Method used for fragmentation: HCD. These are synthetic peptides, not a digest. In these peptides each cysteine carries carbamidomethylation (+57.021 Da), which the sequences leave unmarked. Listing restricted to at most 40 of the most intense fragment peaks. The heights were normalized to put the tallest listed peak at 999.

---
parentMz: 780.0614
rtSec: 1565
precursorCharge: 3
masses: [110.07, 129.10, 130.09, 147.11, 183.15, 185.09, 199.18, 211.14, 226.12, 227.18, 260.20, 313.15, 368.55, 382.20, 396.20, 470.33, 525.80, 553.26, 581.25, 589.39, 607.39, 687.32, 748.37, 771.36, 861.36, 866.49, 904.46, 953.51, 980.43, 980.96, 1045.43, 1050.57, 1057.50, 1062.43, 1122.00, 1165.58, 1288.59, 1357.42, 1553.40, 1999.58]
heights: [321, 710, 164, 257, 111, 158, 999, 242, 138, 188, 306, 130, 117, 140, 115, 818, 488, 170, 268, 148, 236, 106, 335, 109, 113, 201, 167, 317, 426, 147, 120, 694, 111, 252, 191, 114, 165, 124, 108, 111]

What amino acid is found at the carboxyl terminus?
Residue: lysine (K).

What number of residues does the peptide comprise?
21 residues in total.

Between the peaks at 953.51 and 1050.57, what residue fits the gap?
The gap comes to 97.06. The residue that fits is proline (P), residue mass 97.05.

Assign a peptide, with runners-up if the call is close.
LISNKGTETDNDPSCVHPIIK (almost certain)

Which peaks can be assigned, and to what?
[(199.18, "a2"), (470.33, "y4"), (129.10, "y1-H2O"), (1050.57, "y9"), (525.80, "y9++"), (748.37, "y13++"), (110.07, "immonium H"), (953.51, "y8"), (260.20, "y2"), (581.25, "internal PSCVH"), (147.11, "y1"), (211.14, "internal PI"), (607.39, "y5"), (866.49, "y7"), (227.18, "b2"), (1288.59, "b12"), (130.09, "y1-NH3"), (185.09, "internal PS"), (1165.58, "y10"), (183.15, "internal PI-CO")]

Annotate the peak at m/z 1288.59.
It is b12 at m/z 1288.59: the first 12 residues (LISNKGTETDND), charge 1+.

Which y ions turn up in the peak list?
y1, y2, y4, y5, y7, y8, y9, y10 and y13.

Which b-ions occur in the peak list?
b2 and b12.